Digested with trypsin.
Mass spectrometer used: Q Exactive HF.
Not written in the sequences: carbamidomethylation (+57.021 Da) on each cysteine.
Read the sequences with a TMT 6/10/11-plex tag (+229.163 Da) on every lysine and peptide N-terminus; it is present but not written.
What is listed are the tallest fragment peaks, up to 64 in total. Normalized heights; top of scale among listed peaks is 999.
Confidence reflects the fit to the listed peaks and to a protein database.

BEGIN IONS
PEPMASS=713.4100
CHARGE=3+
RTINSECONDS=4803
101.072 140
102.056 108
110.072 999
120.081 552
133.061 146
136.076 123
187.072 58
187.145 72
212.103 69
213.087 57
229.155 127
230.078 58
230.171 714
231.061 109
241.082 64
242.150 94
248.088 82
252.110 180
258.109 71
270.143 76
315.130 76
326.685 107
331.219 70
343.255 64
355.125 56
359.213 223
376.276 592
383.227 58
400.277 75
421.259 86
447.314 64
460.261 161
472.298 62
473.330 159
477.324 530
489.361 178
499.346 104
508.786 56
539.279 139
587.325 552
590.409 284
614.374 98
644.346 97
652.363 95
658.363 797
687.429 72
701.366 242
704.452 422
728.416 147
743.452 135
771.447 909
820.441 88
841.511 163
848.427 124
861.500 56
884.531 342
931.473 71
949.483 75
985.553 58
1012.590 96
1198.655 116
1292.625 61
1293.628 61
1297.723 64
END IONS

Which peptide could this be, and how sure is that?
ELDAIIQEGVHNITK (probable)

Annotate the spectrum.
101.072,imm. Q
102.056,imm. E
110.072,imm. H
187.072,internal DA
230.171,intact tag
242.150,internal IQ
252.110,internal HN
258.109,internal QE
315.130,internal QEG
331.219,a(1)
359.213,b(1)
376.276,y(1)
421.259,y(5) 2+
472.298,b(2)
477.324,y(2)
587.325,b(3)
590.409,y(3)
658.363,b(4)
687.429,y(4)-NH3
704.452,y(4)
743.452,a(5)
771.447,b(5)
841.511,y(5)
884.531,b(6)
1012.590,b(7)
1198.655,b(9)
1297.723,b(10)

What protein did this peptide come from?
ATP-dependent RNA helicase SUPV3L1, mitochondrial (Supv3l1, Q80YD1), residues 661 to 675.

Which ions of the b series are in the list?
b1, b2, b3, b4, b5, b6, b7, b9 and b10.